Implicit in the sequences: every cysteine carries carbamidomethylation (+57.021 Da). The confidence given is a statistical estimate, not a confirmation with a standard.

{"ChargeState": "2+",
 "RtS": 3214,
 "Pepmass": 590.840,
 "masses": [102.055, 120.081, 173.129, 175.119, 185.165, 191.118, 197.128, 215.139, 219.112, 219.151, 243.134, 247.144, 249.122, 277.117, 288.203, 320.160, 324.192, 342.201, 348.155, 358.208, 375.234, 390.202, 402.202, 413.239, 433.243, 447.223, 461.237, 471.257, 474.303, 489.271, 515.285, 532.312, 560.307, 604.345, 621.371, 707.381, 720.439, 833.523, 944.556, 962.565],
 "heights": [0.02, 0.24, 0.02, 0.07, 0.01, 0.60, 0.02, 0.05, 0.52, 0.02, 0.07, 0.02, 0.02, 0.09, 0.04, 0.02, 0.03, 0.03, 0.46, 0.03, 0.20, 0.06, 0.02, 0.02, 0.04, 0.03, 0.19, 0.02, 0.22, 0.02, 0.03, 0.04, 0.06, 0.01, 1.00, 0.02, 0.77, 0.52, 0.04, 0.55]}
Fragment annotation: 175.119: y1; 288.203: y2; 375.234: y3; 474.303: y4; 621.371: y5; 720.439: y6; 833.523: y7; 962.565: y8; 219.112: b2; 348.155: b3; 461.237: b4; 560.307: b5; 707.381: b6; 358.208: y3-NH3; 604.345: y5-NH3; 944.556: y8-H2O; 191.118: a2; 320.160: a3; 433.243: a4; 532.312: a5; 215.139: int(EL-CO); 219.151: int(VF-CO); 243.134: int(EL); 247.144: int(VF); 249.122: int(FE-CO); 277.117: int(FE); 324.192: int(ELV-H2O); 342.201: int(ELV); 390.202: int(FEL); 489.271: int(FELV); 102.055: immonium E; 120.081: immonium F
Sequence: AFELVFVSLR
Est. probability: 99%
Competing matches: -
Modified residues: none; Elemental formula: C57H89N13O14; Intensity explained: 97%; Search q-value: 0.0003; Measured neutral mass: 1179.665 Da; Stretches of unproven order: A1-F2

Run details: Sample details: run type: standard; material: synthetic tryptic peptide pool. Precursors were fragmented using HCD; instrument: Orbitrap Fusion ETD. Source: synthetic peptides.